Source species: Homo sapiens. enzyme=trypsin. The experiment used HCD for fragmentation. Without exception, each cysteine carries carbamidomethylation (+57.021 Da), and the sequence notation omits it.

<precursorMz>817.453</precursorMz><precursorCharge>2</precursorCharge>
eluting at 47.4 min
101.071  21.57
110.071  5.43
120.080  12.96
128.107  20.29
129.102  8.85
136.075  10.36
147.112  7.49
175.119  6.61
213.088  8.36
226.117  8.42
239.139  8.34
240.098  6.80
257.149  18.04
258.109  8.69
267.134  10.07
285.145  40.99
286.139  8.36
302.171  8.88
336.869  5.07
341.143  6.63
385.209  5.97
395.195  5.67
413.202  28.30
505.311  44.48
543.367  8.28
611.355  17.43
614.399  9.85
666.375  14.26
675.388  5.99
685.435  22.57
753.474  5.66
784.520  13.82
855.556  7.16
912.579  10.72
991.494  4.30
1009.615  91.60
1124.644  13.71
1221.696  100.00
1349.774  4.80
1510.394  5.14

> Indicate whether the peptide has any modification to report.
Yes, the peptide has acetylation on the N-terminus.

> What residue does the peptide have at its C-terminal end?
It is arginine (R).

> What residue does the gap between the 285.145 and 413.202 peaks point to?
The match is glutamine (Q): gap 128.057, residue mass 128.059.

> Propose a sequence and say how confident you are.
[+42.0106]-LEQPDPGAVAAAAILR - 0.99

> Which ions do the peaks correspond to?
immonium Q	101.07
a1	128.11
y1	175.12
internal PD	213.09
internal QP	226.12
internal EQ-H2O	240.10
a2	257.15
internal EQ	258.11
b2-H2O	267.13
b2	285.15
a3	385.21
b3-H2O	395.20
b3	413.20
y11++	505.31
y5	543.37
y13++	611.36
y6	614.40
y14-H2O++	666.38
y14++	675.39
y7	685.44
y11	1009.62
y12	1124.64
y13	1221.70

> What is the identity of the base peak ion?
The signal at m/z 1221.696 corresponds to y13, namely the last 13 residues (PDPGAVAAAAILR), charge 1+.

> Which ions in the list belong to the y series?
y1, y5, y6, y7, y11, y12, y13 and y14.

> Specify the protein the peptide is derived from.
Triokinase/FMN cyclase (TKFC, Q3LXA3), residues 552 to 567.